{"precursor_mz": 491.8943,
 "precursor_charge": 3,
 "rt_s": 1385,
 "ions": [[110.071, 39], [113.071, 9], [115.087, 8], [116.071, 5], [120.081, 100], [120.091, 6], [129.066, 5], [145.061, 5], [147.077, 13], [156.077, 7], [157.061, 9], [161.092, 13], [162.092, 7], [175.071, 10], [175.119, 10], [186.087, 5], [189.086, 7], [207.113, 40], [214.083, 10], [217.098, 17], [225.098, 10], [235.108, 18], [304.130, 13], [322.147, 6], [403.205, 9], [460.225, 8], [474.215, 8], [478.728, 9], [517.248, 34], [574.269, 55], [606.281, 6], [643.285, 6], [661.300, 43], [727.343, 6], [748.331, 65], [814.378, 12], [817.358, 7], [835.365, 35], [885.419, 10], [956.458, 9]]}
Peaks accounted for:
mz,ion
175.119,y1
727.343,y6
814.378,y7
885.419,y8
956.458,y9
478.728,y9²⁺
643.285,y13²⁺
189.086,b2
161.092,a2
110.071,immonium H
Match: TSSGGQAASSHEQAR
Confidence: 90%
Runners-up: none close
Formula: C56H92N22O25 | Calculated monoisotopic mass: 1472.6604 Da | Precursor mass error: +0.5 ppm | Share of listed intensity explained: 17% | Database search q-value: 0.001 | Measured neutral mass: 1472.661 Da | Termini: one end was not made by the enzyme | Stretches of unproven order: T1-S2, S3-Q6, S10-A14

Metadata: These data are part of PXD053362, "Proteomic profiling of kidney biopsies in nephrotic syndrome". Sample: Homo sapiens. Conditions of this sample: material: laser-microdissected kidney biopsy tissue (FFPE); clinical group: idiopathic nephrotic syndrome. Peptides were produced with trypsin as the protease. Fragmentation by HCD; spectra measured on Orbitrap Exploris 480.